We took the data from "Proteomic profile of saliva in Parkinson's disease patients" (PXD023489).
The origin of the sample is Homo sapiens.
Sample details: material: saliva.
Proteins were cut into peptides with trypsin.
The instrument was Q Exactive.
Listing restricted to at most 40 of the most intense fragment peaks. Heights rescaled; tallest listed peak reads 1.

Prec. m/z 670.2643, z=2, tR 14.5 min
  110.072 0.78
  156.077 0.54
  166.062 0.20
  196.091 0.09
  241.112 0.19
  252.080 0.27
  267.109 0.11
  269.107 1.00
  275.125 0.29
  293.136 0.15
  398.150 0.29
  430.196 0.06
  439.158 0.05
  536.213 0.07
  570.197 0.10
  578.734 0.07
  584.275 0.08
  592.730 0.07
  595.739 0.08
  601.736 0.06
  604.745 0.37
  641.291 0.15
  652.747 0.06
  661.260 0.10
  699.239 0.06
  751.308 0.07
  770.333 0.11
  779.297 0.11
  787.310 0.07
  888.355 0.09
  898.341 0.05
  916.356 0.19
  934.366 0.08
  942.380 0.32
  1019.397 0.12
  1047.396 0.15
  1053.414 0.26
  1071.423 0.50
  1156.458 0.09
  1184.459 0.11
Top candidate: MHEGDEGPGHHH (high)
Theoretical neutral mass: 1338.5160 Da
Error: -1.4 ppm
Matched intensity: 81%
Cleavages seen: 9 of 11
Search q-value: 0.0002
Source protein: Protein S100-A9 (S100A9, P06702)
Termini: one end was not made by the enzyme
Order not shown by the fragments: G4-D5, P8-G9
Fragment annotation: 156.077 (y1), 293.136 (y2), 430.196 (y3), 584.275 (y5), 641.291 (y6), 770.333 (y7), 942.380 (y9), 1071.423 (y10), 536.213 (y10++), 604.745 (y11++), 269.107 (b2), 398.150 (b3), 570.197 (b5), 699.239 (b6), 1047.396 (b10), 1184.459 (b11), 592.730 (b11++), 275.125 (y2-H2O), 1053.414 (y10-H2O), 595.739 (y11-H2O++), 241.112 (a2), 1019.397 (a10), 1156.458 (a11), 661.260 (prec-H2O++), 267.109 (HE internal), 439.158 (HEGD internal), 110.072 (immonium H)